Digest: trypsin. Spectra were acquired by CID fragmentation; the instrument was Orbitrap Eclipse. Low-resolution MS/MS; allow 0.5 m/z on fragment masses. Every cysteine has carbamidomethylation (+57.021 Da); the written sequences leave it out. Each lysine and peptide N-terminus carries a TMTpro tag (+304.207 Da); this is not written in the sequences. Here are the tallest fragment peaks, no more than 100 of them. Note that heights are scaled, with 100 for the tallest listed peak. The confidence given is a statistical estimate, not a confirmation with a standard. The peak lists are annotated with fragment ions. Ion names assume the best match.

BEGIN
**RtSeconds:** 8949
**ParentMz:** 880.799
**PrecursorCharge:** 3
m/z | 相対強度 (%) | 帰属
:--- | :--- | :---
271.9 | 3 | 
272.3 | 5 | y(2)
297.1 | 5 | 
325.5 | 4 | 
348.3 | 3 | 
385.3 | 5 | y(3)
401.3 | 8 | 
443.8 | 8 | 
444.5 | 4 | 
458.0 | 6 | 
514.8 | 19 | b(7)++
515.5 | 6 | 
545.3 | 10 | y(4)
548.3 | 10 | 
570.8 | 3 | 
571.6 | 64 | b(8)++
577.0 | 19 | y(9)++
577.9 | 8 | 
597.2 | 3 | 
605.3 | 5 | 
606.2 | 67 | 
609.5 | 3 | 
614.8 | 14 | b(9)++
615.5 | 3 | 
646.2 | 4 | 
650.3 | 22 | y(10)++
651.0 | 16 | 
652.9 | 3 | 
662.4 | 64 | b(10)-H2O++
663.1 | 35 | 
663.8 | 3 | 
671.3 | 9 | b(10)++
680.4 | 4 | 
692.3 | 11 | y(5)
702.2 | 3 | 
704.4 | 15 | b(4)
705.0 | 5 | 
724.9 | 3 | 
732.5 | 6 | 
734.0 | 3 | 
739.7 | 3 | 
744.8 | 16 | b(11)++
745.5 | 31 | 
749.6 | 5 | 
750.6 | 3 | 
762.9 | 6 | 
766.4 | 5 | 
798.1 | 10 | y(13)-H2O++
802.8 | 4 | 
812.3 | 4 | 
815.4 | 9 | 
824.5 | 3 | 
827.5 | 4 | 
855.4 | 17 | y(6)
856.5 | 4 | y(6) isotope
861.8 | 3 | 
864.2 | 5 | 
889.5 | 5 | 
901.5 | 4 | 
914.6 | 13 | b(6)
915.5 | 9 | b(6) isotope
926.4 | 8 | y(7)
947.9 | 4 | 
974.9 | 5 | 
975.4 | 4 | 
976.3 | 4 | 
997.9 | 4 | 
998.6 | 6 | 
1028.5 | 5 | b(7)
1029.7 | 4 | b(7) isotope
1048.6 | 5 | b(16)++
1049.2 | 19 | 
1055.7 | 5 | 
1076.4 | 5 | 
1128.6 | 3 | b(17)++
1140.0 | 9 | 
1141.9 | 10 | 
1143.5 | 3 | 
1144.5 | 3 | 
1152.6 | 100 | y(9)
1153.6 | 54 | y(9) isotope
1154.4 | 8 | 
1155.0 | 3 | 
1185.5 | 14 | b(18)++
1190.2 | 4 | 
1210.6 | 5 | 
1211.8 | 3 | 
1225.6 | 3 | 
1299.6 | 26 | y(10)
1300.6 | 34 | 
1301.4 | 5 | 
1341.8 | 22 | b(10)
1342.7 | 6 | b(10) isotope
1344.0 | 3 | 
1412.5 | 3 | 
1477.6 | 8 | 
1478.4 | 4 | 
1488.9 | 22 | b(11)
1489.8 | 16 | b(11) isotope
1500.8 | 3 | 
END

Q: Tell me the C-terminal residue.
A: R, arginine.

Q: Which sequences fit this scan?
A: LDGNPINLSLFPEAYFCLPR, 99%

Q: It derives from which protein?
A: Opticin (Optc, Q920A0), residues 302 to 321.

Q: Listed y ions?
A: y2, y3, y4, y5, y6, y7, y9 and y10.